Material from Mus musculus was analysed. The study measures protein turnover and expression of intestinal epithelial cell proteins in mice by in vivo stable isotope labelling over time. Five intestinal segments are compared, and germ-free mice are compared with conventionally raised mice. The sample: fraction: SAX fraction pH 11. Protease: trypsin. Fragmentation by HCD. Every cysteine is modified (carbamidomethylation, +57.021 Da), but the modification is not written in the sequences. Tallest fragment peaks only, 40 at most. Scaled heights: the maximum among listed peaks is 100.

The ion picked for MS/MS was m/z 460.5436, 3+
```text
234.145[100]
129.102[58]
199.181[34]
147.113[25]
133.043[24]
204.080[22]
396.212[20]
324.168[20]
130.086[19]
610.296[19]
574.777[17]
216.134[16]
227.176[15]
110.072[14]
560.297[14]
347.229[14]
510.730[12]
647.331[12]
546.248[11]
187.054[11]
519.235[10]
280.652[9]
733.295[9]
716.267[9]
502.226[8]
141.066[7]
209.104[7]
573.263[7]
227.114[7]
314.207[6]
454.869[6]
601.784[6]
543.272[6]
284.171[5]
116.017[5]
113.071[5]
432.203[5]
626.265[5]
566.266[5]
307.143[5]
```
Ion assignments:
129.10 → y1-H2O
130.09 → y1-NH3
133.04 → a1
147.11 → y1
204.08 → a2
280.65 → y4(2+)
307.14 → y2
324.17 → y5(2+)
454.87 → prec-NH3(3+)
502.23 → internal TRED
543.27 → y4-NH3
560.30 → y4
566.27 → y9-NH3(2+)
574.78 → y9(2+)
601.78 → y10-NH3(2+)
610.30 → y10(2+)
647.33 → y5
716.27 → b6-NH3
733.30 → b6
Candidate: CATREDSPRCK (0.99)
Mods: only the fixed ones
Formula: C52H90N20O20S2
Calculated monoisotopic mass: 1378.6082 Da
Bonds covered: 6 of 10
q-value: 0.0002
Protein: Four and a half LIM domains protein 1 (Fhl1, P97447)
Stretches of unproven order: T3-D6, P8-R9